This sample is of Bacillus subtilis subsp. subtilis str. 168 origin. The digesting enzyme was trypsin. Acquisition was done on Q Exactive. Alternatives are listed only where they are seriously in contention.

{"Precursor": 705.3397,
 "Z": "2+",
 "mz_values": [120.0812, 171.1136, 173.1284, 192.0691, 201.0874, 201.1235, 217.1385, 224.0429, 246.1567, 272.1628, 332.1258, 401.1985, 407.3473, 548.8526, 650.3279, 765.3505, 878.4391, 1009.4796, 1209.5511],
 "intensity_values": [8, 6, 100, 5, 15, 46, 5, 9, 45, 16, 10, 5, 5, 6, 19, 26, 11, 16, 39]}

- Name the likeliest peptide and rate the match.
  TVAEMIDAFADAR (0.99)

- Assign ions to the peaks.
  246.1567 = y2 | 650.3279 = y6 | 765.3505 = y7 | 878.4391 = y8 | 1009.4796 = y9 | 1209.5511 = y11 | 201.1235 = b2 | 272.1628 = b3 | 401.1985 = b4 | 173.1284 = a2 | 171.1136 = VA internal | 201.0874 = AE internal | 332.1258 = AEM internal | 120.0812 = immonium F

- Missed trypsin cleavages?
  Zero.

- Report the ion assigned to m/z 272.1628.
  The peak at m/z 272.1628 belongs to b3, i.e. the first 3 residues (TVA), charge 1+.